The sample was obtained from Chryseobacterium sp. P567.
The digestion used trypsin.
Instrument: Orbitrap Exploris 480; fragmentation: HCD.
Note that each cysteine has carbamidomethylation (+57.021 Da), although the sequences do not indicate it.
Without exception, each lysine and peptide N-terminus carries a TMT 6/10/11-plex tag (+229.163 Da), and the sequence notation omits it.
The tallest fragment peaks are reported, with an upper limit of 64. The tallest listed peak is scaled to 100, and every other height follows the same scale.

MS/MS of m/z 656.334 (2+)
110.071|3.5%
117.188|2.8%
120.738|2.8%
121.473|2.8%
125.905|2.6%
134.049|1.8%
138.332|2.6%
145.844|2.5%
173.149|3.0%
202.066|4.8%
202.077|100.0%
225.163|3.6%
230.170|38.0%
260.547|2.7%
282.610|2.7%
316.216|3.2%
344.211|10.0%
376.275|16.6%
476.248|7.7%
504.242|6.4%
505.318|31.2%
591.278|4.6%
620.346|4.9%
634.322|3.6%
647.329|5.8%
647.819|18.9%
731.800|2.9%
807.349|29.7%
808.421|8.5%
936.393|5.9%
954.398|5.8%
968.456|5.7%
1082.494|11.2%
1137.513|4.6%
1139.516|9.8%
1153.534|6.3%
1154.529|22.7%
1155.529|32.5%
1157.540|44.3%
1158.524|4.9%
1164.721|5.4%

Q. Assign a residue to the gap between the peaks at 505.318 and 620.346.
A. The interval measures 115.028 and matches aspartate (D), residue mass 115.027.

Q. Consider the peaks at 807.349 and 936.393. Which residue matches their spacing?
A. The residue matching the gap of 129.044 is glutamate (E), residue mass 129.043.

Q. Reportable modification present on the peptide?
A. No modifications to list.

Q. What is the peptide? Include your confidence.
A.
1. NCSTDEK [very high]

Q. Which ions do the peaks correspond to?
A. 376.275 y1 +K; 505.318 y2 +E; 620.346 y3 +D; 808.421 y5 +ST; 968.456 y6 +C; 344.211 b1 +N; 504.242 b2 +C; 591.278 b3 +S; 807.349 b5 +TD; 936.393 b6 +E; 316.216 a1; 476.248 a2; 647.329 precursor-H2O²⁺; 647.819 precursor-NH3²⁺; 230.170 tag ion

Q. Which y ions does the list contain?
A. y1, y2, y3, y5 and y6.

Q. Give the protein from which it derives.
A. Phosphohistidine phosphatase (EU348_14085, A0A411DPG1, Chryseobacterium indologenes), residues 72 to 78.

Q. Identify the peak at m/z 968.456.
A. The ion y6 gives the peak at m/z 968.456; it corresponds to the last 6 residues (CSTDEK), charge 1+.